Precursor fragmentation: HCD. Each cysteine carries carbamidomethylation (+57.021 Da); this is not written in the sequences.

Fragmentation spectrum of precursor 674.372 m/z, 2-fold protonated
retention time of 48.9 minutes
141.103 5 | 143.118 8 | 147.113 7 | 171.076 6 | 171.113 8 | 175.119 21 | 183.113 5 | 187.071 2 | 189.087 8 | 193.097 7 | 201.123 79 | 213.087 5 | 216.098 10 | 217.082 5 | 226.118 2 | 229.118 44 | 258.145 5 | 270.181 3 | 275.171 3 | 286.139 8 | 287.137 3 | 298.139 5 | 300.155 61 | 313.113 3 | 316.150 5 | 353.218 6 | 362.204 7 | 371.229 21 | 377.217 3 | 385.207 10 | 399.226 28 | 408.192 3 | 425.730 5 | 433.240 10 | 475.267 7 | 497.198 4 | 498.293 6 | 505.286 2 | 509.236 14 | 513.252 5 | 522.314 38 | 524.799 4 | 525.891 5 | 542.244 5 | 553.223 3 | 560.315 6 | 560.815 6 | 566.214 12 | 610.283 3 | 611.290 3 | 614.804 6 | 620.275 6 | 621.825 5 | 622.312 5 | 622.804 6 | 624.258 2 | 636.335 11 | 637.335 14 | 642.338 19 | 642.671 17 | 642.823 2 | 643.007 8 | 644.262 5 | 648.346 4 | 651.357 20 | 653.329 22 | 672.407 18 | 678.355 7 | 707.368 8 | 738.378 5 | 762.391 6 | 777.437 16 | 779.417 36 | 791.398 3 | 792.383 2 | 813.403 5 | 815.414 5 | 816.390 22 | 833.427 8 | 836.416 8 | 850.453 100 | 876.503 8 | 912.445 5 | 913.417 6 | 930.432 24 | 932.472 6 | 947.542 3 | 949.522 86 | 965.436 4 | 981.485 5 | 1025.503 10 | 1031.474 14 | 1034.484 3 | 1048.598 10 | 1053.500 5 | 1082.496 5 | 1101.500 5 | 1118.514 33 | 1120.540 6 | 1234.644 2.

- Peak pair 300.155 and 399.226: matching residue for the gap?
  The gap equals 99.071 and corresponds to valine (V), which has a residue mass of 99.068.

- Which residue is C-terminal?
  R, arginine.

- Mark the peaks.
  175.119: y1, 522.314: y4, 651.357: y5, 779.417: y6, 850.453: y7, 425.730: y7++, 949.522: y8, 475.267: y8++, 1048.598: y9, 524.799: y9++, 560.315: y10++, 1234.644: y11, 229.118: b2, 300.155: b3, 399.226: b4, 498.293: b5, 505.286: y4-NH3, 762.391: y6-NH3, 833.427: y7-NH3, 201.123: a2, 371.229: a4, 143.118: int AV-CO, 171.113: int AV, 187.071: int DA, 270.181: int AVV, 286.139: int DAV, 385.207: int DAVV, 560.815: y10++ iso1

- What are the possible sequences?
    LDAVVAQEPLHR, very strong

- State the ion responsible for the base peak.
  The m/z 850.453 peak is y7, meaning the last 7 residues (AQEPLHR), charge 1+.

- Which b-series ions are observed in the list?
  b2, b3, b4 and b5.

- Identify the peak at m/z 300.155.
  That peak, m/z 300.155, is b3: the first 3 residues (LDA), charge 1+.